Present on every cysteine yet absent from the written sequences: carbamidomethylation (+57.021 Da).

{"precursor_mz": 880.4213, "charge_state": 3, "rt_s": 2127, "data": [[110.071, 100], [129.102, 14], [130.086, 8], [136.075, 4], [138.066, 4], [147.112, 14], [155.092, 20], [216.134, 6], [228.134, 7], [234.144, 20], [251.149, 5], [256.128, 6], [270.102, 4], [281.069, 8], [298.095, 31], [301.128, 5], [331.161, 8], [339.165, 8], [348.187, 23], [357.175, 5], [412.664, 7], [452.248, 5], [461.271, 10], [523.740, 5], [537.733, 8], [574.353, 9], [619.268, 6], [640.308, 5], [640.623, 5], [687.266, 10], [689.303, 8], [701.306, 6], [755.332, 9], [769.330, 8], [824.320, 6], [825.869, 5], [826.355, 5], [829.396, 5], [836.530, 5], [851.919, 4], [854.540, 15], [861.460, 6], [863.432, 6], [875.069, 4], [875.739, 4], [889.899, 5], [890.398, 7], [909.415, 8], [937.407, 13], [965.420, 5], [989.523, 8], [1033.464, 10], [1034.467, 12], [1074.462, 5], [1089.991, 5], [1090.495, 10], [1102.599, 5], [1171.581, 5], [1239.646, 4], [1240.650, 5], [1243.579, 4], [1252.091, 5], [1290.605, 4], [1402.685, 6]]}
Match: HCGFANHIHYYHLQSAELLNSK (very strong)
Explained intensity: 69%
Cleavages seen: 14 of 21
Neutral mass: 2638.242 Da
Stretches of unproven order: H1-C2, G3-N6, Y11-H12, S15-E17
Fragment assignments: 110.071 -> imm H, 129.102 -> y1-H2O, 130.086 -> y1-NH3, 136.075 -> imm Y, 147.112 -> y1, 216.134 -> y2-H2O, 228.134 -> internal-LN, 234.144 -> y2, 251.149 -> internal-HI, 270.102 -> a2, 298.095 -> b2, 301.128 -> internal-HY, 331.161 -> y3-NH3, 348.187 -> y3, 412.664 -> b7++, 461.271 -> y4, 537.733 -> b9++, 574.353 -> y5, 619.268 -> b10++, 687.266 -> b6, 769.330 -> b12++, 824.320 -> b7, 825.869 -> b13++, 851.919 -> y14++, 861.460 -> y8, 889.899 -> b14++, 890.398 -> b14++ isotope, 909.415 -> a8, 937.407 -> b8, 989.523 -> y9, 1033.464 -> b17++, 1074.462 -> b9, 1089.991 -> b18++, 1090.495 -> b18++ isotope, 1102.599 -> y10, 1171.581 -> y20++

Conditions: Sample organism: Homo sapiens. The sample: run type: fraction series; strain: HCCLM3; material: cells; health: hepatocellular carcinoma; method: Q Exactive, data-dependent LC-MS/MS. Fragmentation | HCD.